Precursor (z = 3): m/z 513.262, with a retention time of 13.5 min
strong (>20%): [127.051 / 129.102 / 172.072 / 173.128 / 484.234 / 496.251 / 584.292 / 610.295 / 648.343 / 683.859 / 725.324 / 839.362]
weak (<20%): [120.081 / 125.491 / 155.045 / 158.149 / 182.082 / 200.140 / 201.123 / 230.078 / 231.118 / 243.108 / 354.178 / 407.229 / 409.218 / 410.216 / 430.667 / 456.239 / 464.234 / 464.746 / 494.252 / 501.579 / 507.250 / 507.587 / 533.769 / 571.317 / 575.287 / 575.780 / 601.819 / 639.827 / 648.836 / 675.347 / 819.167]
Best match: GNAKTVKNDNSSRF
Probability: 99%
Mods: none
Formula: C63H104N22O23
Calculated monoisotopic mass: 1536.7645 Da
Share of listed intensity explained: 70%
Order not fixed by the main ion series: S12-F14
Labelled peaks: 172.072 [b2]; 496.251 [y4]; 610.295 [y5]; 839.362 [y7]; 484.234 [y8++]; 683.859 [y12++]; 584.292 [y10++]; 725.324 [y6]; 648.343 [y11++]; 173.128 [int(TV-CO)]; 507.587 [p-NH3+++]; 200.140 [int(AK)]; 155.045 [b2-NH3]; 533.769 [y9++]; 409.218 [y3]; 494.252 [y13+++]; 575.287 [y10-H2O++]; 507.250 [p-H2O+++]; 456.239 [b9-NH3++]; 464.746 [b9++]; 407.229 [b8++]; 571.317 [b6]; 639.827 [y11-NH3++]; 354.178 [b4-NH3]; 230.078 [int(ND)]; 201.123 [int(TV)]; 675.347 [y12-NH3++]; 243.108 [b3]; 575.780 [y10-NH3++]; 120.081 [imm F]

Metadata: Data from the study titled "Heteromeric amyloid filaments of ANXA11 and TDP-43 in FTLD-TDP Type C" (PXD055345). In terms of species, the sample is from Homo sapiens. Sample conditions: material: prefrontal cortex, sarkosyl-insoluble filament extract; clinical group: FTLD-TDP type C; extract: sarkosyl-insoluble, chymotrypsin digest; fraction: 5. Protease used: chymotrypsin. How were the spectra acquired? On Q Exactive Plus, using HCD.